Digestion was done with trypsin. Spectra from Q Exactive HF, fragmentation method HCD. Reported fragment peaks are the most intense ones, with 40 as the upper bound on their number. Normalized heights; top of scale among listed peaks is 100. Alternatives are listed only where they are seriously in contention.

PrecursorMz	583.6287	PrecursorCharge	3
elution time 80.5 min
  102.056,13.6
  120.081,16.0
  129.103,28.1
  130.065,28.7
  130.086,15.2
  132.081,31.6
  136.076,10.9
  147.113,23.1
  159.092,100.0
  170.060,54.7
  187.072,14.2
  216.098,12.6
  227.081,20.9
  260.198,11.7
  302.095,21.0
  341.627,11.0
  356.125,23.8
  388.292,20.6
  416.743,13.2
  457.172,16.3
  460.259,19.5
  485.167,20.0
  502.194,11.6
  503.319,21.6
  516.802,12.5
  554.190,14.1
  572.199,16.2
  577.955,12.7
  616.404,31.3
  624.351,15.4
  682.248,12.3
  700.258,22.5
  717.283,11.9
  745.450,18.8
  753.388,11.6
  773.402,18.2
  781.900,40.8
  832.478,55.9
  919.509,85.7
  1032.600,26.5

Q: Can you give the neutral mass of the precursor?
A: The m/z less the proton mass (1.00728), all multiplied by 3, is 1747.864 Da.

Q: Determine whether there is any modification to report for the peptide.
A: No, none to report.

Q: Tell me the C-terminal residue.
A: That is lysine (K).

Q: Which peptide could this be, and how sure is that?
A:
* WGEESQLSSEIDKLK: 99%

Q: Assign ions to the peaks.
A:
159.09  imm. W
919.51  y8
832.48  y7
781.90  y14²⁺
616.40  y5
129.10  y1-H2O
1032.60  y9
147.11  y1
700.26  b6-NH3
503.32  y4
388.29  y3
460.26  y8²⁺
745.45  y6
624.35  y11²⁺
130.09  y1-NH3
187.07  int(GE)
102.06  imm. E
416.74  y7²⁺
577.96  precursor-NH3³⁺
216.10  int(SQ)
516.80  y9²⁺
717.28  b6
260.20  y2
753.39  y13²⁺
502.19  b4

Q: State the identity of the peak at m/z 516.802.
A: Assignment for m/z 516.802: y9²⁺, i.e. the last 9 residues (LSSEIDKLK), charge 2+.

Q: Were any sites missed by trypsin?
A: Missed cleavages: 1; C-terminal to K13.

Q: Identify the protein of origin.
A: Structural maintenance of chromosomes protein 3 (SMC3, Q56YN8), residues 473 to 487; number of other genes with the same peptide: 4.

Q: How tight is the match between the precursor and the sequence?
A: The theoretical value, m/z 583.6282, yields a relative error of +0.8 ppm.